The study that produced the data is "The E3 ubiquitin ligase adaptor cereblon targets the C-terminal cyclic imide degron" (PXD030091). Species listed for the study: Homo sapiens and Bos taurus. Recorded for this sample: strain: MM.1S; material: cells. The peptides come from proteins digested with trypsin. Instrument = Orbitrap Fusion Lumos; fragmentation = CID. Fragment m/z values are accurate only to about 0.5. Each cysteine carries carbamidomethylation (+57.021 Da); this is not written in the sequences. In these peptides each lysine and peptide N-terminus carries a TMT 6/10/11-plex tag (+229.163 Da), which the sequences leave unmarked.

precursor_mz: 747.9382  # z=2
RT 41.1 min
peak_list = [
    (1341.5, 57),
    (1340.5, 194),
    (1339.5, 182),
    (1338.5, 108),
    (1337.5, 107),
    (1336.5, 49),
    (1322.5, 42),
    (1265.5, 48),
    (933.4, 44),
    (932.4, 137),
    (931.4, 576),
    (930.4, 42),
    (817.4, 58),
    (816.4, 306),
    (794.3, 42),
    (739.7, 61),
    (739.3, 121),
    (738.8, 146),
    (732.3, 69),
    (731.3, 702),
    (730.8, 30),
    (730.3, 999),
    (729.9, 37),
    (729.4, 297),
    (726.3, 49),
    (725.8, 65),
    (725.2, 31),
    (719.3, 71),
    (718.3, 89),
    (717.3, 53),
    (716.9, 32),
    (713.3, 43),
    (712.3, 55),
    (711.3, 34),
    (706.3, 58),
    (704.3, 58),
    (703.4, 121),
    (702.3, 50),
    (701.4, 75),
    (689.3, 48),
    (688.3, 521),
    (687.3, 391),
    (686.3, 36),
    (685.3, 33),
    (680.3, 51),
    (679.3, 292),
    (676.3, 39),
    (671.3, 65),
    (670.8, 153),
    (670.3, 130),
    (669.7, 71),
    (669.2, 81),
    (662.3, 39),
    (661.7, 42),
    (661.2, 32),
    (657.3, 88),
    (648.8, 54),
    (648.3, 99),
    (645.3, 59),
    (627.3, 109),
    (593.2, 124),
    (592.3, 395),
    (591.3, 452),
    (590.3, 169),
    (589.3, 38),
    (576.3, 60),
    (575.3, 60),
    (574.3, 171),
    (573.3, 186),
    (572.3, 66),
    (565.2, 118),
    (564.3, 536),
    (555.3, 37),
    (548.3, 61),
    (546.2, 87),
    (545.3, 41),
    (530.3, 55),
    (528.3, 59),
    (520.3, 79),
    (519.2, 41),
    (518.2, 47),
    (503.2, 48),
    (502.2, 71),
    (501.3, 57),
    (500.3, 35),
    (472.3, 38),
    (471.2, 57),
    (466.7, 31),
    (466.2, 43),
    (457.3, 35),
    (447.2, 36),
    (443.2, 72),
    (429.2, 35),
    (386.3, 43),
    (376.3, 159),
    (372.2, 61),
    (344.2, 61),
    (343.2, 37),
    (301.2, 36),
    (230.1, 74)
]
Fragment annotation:
m/z 344.2: b_1+
m/z 376.3: y_1+
m/z 546.2: y_3-H2O+
m/z 564.3: y_3+
m/z 565.2: y_3+ 13C
m/z 576.3: y_6++
m/z 661.2: y_4-H2O+
m/z 662.3: y_4-NH3+
m/z 679.3: y_4+
m/z 680.3: y_4+ 13C
m/z 701.4: b_2+
m/z 738.8: prec-H2O++
m/z 794.3: y_5+
m/z 816.4: b_3+
m/z 817.4: b_3+ 13C
m/z 931.4: b_4+
m/z 932.4: b_4+ 13C
Hits:
1) NKDDSTK - 0.90
Molecular formula: C55[13C]12H114N13[15N]3O21 | Calculated monoisotopic mass: 1493.8658 Da | Precursor mass error: -2.6 ppm | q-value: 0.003 | Observed mass: 1493.862 Da